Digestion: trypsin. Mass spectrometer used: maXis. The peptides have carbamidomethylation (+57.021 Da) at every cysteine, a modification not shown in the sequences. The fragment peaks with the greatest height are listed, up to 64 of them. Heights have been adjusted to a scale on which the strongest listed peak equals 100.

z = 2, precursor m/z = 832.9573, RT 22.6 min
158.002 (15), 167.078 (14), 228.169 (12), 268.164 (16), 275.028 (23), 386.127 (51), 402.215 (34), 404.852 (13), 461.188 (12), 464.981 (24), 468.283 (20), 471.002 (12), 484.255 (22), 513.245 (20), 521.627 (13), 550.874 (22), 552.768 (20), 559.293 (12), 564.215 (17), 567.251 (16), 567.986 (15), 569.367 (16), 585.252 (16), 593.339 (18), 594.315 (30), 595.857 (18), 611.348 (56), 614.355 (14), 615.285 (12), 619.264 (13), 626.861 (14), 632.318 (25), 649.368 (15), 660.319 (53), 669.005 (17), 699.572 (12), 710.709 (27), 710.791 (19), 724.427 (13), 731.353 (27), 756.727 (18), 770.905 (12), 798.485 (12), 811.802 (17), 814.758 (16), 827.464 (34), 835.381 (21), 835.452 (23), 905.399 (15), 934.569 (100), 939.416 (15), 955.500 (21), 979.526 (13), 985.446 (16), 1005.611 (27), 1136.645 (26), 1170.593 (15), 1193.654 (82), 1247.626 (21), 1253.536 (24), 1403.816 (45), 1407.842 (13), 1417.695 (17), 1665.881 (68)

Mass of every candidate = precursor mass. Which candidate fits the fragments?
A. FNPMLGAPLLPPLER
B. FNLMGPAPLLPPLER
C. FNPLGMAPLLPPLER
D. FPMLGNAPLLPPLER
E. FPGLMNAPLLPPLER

C, sequence FNPLGMAPLLPPLER. Ion matches (b and y): 7 for A, 7 for B, 9 for C, 6 for D and 6 for E.

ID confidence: 99%
Matched peaks:
268.164	internal-PLG
593.339	y5-H2O
594.315	y5-NH3
611.348	y5
632.318	a6
660.319	b6
724.427	y6
731.353	b7
934.569	y8
1005.611	y9
1136.645	y10
1193.654	y11
1403.816	y13